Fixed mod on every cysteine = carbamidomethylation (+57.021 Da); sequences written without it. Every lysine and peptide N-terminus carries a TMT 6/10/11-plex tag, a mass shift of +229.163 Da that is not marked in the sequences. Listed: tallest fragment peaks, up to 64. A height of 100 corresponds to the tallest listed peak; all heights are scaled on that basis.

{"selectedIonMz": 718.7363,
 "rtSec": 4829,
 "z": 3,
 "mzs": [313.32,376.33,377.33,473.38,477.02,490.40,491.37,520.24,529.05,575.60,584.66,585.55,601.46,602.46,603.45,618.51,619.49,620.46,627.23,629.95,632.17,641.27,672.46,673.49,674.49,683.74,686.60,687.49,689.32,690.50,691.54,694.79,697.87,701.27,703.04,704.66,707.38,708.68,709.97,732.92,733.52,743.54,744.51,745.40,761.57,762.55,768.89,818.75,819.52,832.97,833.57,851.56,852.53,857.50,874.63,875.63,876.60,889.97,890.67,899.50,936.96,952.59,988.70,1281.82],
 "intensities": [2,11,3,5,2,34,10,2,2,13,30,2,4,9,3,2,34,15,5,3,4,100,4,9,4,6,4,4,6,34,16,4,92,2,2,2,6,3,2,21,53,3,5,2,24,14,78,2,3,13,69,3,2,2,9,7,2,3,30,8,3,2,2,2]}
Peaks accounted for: 376.33 y1 +K, 490.40 y2 +N, 619.49 y3 +E, 690.50 y4 +A, 761.57 y5 +A, 874.63 y6 +L, 851.56 b5, 952.59 b6 +T, 477.02 b6²⁺, 584.66 b8²⁺ +SQ, 641.27 b9²⁺ +L, 697.87 b10²⁺ +L, 732.92 b11²⁺ +A, 768.89 b12²⁺ +A, 832.97 b13²⁺ +E, 889.97 b14²⁺ +N, 473.38 y2-NH3, 601.46 y3-H2O, 672.46 y4-H2O, 673.49 y4-NH3, 743.54 y5-H2O, 744.51 y5-NH3, 857.50 y6-NH3, 575.60 b8-H2O²⁺, 377.33 y1 iso1, 491.37 y2 iso1, 620.46 y3 iso1, 674.49 y4-NH3 iso1, 691.54 y4 iso1, 745.40 y5-NH3 iso1, 762.55 y5 iso1, 852.53 b5 iso1
Proposed peptides:
* HNQELTSQLLAAENK (prob. 99%)
Modified residues: only the fixed ones; Chemical formula: C87[13C]8H158N24[15N]2O30; Monoisotopic mass: 2153.1846 Da; Error: +1.1 ppm; Intensity explained: 71%; Cleavages seen: 9 of 14; Source protein: Centrosomal protein of 57 kDa (CEP57, Q86XR8); Location: 125-139; Species: Homo sapiens; Measured neutral mass: 2153.187 Da

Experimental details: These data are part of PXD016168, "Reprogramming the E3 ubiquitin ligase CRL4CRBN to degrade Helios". Origin (species): Homo sapiens. Sample conditions: run type: fraction series; strain: Jurkat; material: cells; health: T-cell acute lymphoblastic leukemia cell line; time: 4 hours; tmt channels: vehicle (DMSO) x3, ALV1 1 µM, ALV2 1 µM; fraction: 18. Digestion was done with trypsin. Mass spectrometer: Orbitrap Fusion Lumos. Fragmentation method: CID. Low-resolution MS/MS; allow 0.5 m/z on fragment masses.